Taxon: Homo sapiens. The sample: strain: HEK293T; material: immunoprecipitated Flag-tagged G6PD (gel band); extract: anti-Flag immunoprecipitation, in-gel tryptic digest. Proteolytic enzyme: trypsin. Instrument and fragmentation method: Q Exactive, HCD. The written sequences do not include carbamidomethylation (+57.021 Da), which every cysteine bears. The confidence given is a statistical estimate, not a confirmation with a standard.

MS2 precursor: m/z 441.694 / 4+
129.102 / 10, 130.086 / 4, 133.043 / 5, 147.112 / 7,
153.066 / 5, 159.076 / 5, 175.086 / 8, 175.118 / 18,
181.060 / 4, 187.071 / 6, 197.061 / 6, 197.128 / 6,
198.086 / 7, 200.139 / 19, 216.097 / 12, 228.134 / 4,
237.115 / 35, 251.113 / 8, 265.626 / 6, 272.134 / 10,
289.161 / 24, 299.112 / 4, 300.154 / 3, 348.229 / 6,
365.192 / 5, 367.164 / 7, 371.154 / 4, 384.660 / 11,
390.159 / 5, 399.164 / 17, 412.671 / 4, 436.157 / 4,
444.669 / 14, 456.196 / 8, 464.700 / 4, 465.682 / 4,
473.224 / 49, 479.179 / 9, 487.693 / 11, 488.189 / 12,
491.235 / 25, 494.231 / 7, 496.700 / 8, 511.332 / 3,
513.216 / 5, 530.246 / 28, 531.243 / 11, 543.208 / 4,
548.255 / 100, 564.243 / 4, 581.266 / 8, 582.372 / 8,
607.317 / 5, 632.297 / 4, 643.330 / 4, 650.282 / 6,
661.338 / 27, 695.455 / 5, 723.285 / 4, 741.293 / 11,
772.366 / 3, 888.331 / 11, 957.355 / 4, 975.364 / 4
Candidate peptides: {"NIHESCM(+15.99)SQIGW(+15.99)NR": 0.90}
Modifications: oxidation on M7 and oxidation on W12 | Molecular formula: C71H110N24O25S2 | Monoisotopic mass: 1762.7515 Da | Explained intensity: 63% | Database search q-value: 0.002 | Source protein: Glucose-6-phosphate 1-dehydrogenase (G6PD, P11413) | Residues: 153-166 | Neutral mass: 1762.747 Da
Annotation: 133.04 -> C(cam) immonium | 175.12 -> y1 | 198.09 -> internal-SQ-H2O | 200.14 -> a2 | 216.10 -> internal-SQ | 228.13 -> b2 | 272.13 -> y2-NH3 | 289.16 -> y2 | 365.19 -> b3 | 371.15 -> b6^2+ | 436.16 -> b7-NH3^2+ | 444.67 -> b7^2+ | 473.22 -> y3-H2O | 479.18 -> b8-H2O^2+ | 488.19 -> b8^2+ | 491.24 -> y3 | 494.23 -> b4 | 530.25 -> y4-H2O | 543.21 -> b9-H2O^2+ | 548.26 -> y4 | 564.24 -> b5-NH3 | 581.27 -> b5 | 661.34 -> y5 | 723.29 -> b6-H2O | 741.29 -> b6 | 772.37 -> y6-NH3 | 888.33 -> b7 | 957.36 -> b8-H2O | 975.36 -> b8